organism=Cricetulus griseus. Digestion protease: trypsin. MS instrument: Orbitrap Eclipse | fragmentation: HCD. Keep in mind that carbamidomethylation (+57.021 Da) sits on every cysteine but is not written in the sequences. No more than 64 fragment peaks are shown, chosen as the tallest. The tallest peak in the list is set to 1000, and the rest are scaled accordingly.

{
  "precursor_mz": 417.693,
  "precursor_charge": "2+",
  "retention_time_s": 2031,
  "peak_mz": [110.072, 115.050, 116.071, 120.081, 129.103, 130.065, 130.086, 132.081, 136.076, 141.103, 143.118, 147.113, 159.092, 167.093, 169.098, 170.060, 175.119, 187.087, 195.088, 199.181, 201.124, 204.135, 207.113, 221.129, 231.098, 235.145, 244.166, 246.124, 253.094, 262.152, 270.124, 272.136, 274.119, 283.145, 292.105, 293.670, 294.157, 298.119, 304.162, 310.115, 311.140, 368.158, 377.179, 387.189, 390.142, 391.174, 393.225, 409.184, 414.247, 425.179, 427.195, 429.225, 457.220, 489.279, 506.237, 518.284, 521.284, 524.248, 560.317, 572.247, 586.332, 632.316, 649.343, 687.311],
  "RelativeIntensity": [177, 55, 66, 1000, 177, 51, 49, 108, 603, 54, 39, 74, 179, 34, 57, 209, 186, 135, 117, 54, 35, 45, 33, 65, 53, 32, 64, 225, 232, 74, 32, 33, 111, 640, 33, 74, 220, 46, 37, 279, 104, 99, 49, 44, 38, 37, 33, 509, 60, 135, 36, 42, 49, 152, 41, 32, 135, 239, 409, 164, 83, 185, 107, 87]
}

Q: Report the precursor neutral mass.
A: The calculation (m/z − 1.00728) × 2 returns 833.371 Da.

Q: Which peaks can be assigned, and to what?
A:
m/z 110.072: H immonium
m/z 116.071: y1
m/z 120.081: F immonium
m/z 136.076: Y immonium
m/z 167.093: GH-CO internal
m/z 195.088: GH internal
m/z 231.098: y2
m/z 253.094: HD internal
m/z 283.145: a2
m/z 294.157: VGH internal
m/z 310.115: GHD internal
m/z 311.140: b2
m/z 368.158: y3
m/z 409.184: precursor-NH3++
m/z 425.179: y4
m/z 457.220: YVGH internal
m/z 506.237: y5-H2O
m/z 524.248: y5
m/z 687.311: y6

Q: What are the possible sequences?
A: FYVGHDP, probability 0.99

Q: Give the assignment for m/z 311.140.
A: The m/z 311.140 peak is b2, meaning the first 2 residues (FY), charge 1+.